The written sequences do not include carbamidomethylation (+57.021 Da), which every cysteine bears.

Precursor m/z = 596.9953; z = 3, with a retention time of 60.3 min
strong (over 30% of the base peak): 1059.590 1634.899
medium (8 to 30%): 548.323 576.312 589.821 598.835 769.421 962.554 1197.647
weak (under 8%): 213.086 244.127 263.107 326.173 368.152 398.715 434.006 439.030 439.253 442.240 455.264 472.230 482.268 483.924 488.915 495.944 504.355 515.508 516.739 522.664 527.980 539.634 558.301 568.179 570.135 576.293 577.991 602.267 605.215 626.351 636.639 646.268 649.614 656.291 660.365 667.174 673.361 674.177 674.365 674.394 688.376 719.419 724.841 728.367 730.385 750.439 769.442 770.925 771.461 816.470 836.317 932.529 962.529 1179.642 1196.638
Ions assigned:
mz,ion
213.086,int. PD
244.127,y(2)
439.253,int. PDLI
576.312,int. PDLIH
577.991,y(16)³⁺
589.821,y(11)-H2O²⁺
598.835,y(11)²⁺
673.361,int. PPDLIH
730.385,b(7)
769.421,y(14)²⁺
962.554,y(9)
1059.590,y(10)
1179.642,y(11)-NH3
1196.638,y(11)
1634.899,y(15)
First choice: GPPDLIHPPSARPPLPQ - 90%
Molecular formula: C82H129N23O22 | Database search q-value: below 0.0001 | From protein: Antihemorrhagic factor cHLP-B (ahsg1, A0A6P6J1V4) | Protein positions: 430-446 | Measured neutral mass: 1787.964 Da | Order taken from the database: D4-I6, P9-L15, P16-Q17

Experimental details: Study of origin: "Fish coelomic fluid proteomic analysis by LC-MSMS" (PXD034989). Whole fluids stacked on NuPAGE gel and in-gel trypsin digested; HPLC fractions digested in solution. nanoLC on Aurora C18 column with 120 min (fluids) or 40 min (fractions) gradient, timsTOF Pro PASEF DDA. Proteolytic enzyme: trypsin. The instrument in this experiment was timsTOF Pro.